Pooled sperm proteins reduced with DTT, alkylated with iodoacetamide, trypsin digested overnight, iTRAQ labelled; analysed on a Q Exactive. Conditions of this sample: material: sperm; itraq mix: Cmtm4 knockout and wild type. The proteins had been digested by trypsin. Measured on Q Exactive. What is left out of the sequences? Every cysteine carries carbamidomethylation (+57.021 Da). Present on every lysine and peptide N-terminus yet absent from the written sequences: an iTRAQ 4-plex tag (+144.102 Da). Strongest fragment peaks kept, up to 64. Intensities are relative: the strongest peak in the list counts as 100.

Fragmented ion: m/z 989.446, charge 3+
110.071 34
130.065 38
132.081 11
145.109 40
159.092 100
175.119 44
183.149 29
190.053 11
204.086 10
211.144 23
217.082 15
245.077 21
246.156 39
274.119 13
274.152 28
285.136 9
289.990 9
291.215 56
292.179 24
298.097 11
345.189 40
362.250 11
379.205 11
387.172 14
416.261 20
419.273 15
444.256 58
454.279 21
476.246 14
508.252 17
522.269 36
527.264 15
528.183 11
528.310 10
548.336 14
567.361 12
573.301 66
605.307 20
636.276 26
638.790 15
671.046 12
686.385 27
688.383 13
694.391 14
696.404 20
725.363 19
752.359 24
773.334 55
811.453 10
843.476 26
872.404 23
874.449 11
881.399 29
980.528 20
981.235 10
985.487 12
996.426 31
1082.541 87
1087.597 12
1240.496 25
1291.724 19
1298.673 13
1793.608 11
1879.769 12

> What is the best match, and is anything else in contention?
FTETEEDEDWTDELPLVHCTEAR
Conf.: 99%
Lower-ranked matches: n/a

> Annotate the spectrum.
- imm. H, 110.071
- whole tag, 145.109
- imm. W, 159.092
- y1, 175.119
- LP-28 internal, 183.149
- LP internal, 211.144
- TD internal, 217.082
- ED internal, 245.077
- y2, 246.156
- b1, 292.179
- HC internal, 298.097
- y6^2, 387.172
- y4, 476.246
- b3, 522.269
- HCTE internal, 528.183
- b4-18, 605.307
- y5, 636.276
- b5, 752.359
- y6, 773.334
- y7, 872.404
- b6, 881.399
- y8, 985.487
- b7, 996.426
- y9, 1082.541
- b9, 1240.496

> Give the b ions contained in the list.
b1, b3, b5, b6, b7 and b9.

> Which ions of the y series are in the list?
y1, y2, y4, y5, y6, y7, y8 and y9.